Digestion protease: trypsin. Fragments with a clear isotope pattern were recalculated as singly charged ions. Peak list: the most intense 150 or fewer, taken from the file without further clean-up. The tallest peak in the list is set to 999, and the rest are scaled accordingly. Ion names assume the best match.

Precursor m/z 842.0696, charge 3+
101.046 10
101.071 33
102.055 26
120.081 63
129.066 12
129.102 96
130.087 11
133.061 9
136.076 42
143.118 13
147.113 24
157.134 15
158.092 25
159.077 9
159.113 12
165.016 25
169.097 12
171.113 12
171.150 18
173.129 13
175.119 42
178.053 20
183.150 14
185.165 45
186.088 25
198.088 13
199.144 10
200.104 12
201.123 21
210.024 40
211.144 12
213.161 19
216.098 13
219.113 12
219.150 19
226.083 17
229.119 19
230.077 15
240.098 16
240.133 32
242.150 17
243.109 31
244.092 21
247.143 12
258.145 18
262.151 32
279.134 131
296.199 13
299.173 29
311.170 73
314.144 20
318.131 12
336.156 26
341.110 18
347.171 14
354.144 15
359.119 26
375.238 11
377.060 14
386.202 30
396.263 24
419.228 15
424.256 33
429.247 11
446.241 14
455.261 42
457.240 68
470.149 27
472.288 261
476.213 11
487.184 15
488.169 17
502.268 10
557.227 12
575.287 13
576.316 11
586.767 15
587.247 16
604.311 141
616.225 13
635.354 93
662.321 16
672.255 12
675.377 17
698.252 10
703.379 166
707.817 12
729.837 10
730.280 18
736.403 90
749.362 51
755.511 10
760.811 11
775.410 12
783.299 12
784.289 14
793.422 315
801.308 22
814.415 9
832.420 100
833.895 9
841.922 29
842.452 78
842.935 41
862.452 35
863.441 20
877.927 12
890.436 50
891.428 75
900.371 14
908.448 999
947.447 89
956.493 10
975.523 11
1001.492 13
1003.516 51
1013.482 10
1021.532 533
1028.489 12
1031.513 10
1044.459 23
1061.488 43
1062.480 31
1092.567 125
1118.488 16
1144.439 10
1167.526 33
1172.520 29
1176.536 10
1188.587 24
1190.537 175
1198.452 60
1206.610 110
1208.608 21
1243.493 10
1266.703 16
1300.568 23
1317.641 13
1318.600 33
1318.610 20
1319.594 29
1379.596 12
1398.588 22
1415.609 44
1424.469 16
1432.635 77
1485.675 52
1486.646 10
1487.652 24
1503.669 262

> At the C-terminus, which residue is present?
Arginine (R).

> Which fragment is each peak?
  175.119 y1 +R
  262.151 y2 +S
  375.238 y3 +L
  472.288 y4 +P
  635.354 y5 +Y
  736.403 y6 +T
  793.422 y7 +G
  908.448 y8 +N(deam)
  1021.532 y9 +L
  1092.567 y10 +A
  1206.610 y11 +N
  258.145 b2 +KE
  386.202 b4 +GA
  457.240 b5 +A
  604.311 b6 +F
  703.379 b7 +V
  832.420 b8 +E
  947.447 b9 +D
  1061.488 b10 +N
  1190.537 b11 +E
  1318.600 b12 +Q
  1432.635 b13 +N
  1503.669 b14 +A
  158.092 y1-NH3
  455.261 y4-NH3
  775.410 y7-H2O
  890.436 y8-H2O
  891.428 y8-NH3
  1003.516 y9-H2O
  502.268 y9-H2O++
  1317.641 y12-NH3
  240.133 b2-H2O
  814.415 b8-H2O
  1044.459 b10-NH3
  1172.520 b11-H2O
  586.767 b11-H2O++
  1300.568 b12-H2O
  1415.609 b13-NH3
  707.817 b13-H2O++
  1485.675 b14-H2O
  1486.646 b14-NH3
  429.247 a5
  576.316 a6
  129.066 internal-GA
  159.077 internal-GT
  173.129 internal-LS-CO
  183.150 internal-PL-CO
  186.088 internal-NA
  200.104 internal-GAA
  201.123 internal-LS
  211.144 internal-PL
  216.098 internal-NE-CO
  219.113 internal-AF
  219.150 internal-FV-CO
  226.083 internal-NE-H2O
  229.119 internal-VE
  230.077 internal-DN
  243.109 internal-QN
  244.092 internal-NE
  247.143 internal-FV
  299.173 internal-NAL
  314.144 internal-QNA
  341.110 internal-EDN-H2O
  347.171 internal-GAAF
  359.119 internal-EDN
  101.071 imm(Q)
  102.055 imm(E)
  120.081 imm(F)
  136.076 imm(Y)
  1319.594 b12 iso1

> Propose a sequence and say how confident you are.
KEGAAFVEDNEQNALN(deam)GTYPLSR - 99%

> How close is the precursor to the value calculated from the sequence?
The computed m/z is 842.0699; the error is therefore -0.3 ppm.